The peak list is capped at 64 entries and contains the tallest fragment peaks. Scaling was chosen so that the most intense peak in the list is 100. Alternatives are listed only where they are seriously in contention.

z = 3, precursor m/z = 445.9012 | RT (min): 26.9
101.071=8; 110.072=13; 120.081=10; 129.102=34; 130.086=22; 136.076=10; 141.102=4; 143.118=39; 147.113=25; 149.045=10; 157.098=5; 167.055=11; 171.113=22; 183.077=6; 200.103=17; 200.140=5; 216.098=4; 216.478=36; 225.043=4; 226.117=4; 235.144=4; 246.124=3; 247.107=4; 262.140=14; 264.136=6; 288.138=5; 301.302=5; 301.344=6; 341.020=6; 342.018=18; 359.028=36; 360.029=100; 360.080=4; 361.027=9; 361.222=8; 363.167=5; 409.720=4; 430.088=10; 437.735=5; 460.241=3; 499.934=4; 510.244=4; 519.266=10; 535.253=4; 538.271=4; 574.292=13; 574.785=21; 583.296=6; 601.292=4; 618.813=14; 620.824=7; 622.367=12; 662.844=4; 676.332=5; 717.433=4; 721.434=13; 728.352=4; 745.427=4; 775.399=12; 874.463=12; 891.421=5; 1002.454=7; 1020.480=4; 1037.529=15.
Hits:
#1 VAQYVVREEDK	almost certain, 99%
Modifications: none
Theoretical neutral mass: 1334.6830 Da
Share of listed intensity explained: 40%
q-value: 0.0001
From protein: Chromodomain helicase DNA binding protein 3 (Chd3, B1AR17)
Protein positions: 1340-1350
Neutral mass: 1334.682 Da
Explained peaks:
101.07,imm. Q
129.10,y1-H2O+
130.09,y1-NH3+
136.08,imm. Y
143.12,a2+
147.11,y1+
171.11,b2+
262.14,y2+
363.17,int(AQY)
437.74,y7++
519.27,y8++
574.29,y9-H2O++
574.79,y9-NH3++
583.30,y9++
618.81,y10++
676.33,y5+
775.40,y6+
874.46,y7+
1037.53,y8+

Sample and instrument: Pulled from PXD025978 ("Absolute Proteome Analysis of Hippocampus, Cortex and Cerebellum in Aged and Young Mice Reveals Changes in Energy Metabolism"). The sample comes from Mus musculus. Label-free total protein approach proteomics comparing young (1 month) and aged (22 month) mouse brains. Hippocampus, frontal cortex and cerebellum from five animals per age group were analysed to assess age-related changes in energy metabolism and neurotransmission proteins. Sample conditions: strain: C57BL/10J; extract: SDS lysate, MED FASP LysC and trypsin digest. Proteolysis was carried out with trypsin. Data were collected with HCD fragmentation on Q Exactive HF.